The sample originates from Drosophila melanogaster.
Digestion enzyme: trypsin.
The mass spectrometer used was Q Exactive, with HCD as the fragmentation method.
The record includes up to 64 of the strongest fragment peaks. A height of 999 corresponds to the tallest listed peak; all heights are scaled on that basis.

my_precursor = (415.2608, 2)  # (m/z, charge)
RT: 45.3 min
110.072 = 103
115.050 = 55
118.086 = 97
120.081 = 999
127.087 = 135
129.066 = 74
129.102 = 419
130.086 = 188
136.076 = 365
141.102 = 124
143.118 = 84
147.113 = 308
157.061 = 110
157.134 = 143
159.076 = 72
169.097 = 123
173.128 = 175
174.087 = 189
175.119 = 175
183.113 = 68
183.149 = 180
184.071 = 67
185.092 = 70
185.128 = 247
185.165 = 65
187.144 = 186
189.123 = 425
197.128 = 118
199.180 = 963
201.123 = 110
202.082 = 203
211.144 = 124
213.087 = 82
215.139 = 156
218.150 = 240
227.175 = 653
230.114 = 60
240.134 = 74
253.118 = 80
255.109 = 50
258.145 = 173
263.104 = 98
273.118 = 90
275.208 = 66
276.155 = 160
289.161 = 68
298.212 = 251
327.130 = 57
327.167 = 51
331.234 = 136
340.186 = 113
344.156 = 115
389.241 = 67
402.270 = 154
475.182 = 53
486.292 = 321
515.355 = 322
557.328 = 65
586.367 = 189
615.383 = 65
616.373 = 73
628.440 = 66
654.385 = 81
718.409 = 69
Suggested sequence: NSILALAK
Reliability: very strong
Competing matches: none
Formula: C37H68N10O11; Precursor error: +0.2 ppm; Matched intensity: 22%
Ion assignments: y1-18 129.10, y1-17 130.09, y1 147.11, a2 174.09, b2-18 184.07, y2-17 201.12, b2 202.08, y2 218.15, y3 331.23, y4 402.27, y5 515.36, y6 628.44